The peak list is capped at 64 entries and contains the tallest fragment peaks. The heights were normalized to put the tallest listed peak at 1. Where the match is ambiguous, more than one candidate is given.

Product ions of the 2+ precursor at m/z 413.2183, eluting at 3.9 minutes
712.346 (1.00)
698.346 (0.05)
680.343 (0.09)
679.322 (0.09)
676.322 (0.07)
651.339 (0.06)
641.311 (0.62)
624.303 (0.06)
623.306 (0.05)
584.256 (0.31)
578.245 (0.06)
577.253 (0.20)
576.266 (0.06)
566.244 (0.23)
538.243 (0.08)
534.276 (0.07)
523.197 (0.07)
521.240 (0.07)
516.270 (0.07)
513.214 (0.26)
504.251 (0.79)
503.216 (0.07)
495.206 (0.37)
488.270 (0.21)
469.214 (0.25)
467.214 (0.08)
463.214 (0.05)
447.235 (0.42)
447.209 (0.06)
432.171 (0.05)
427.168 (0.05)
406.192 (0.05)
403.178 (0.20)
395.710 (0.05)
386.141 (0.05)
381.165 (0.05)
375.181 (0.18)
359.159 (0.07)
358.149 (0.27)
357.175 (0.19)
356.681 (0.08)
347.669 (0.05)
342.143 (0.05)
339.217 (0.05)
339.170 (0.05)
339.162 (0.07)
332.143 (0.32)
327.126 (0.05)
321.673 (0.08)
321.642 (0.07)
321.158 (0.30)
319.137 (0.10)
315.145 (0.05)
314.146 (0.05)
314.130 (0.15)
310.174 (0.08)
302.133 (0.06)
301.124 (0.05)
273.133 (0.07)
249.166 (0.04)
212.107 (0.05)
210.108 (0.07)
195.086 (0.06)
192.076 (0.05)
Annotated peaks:
| m/z | ion |
|---|---|
| 310.174 | y2+ +YK |
| 447.235 | y3+ +H |
| 504.251 | y4+ +G |
| 641.311 | y5+ +H |
| 321.158 | y5++ |
| 712.346 | y6+ +A |
| 356.681 | y6++ |
| 516.270 | b5+ |
| 679.322 | b6+ +Y |
| 488.270 | a5+ |
| 332.143 | internal-HGH |
| 358.149 | internal-GHY |
| 403.178 | internal-AHGH |
| 495.206 | internal-HGHY |
Possible identities:
* IAHGHYK [high, 99%]
PTMs: none
Chemical formula: C38H56N12O9
Calculated mass: 824.4293 Da
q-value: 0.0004
Measured neutral mass: 824.422 Da
Stretches of unproven order: none

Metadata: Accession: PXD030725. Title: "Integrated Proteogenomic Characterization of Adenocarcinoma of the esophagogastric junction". Species of origin: Homo sapiens. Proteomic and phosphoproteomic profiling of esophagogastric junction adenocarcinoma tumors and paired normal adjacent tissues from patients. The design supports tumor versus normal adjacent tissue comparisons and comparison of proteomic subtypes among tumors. Sample details: material: esophagogastric junction tissue. Protease: trypsin. These spectra were measured on autoflex.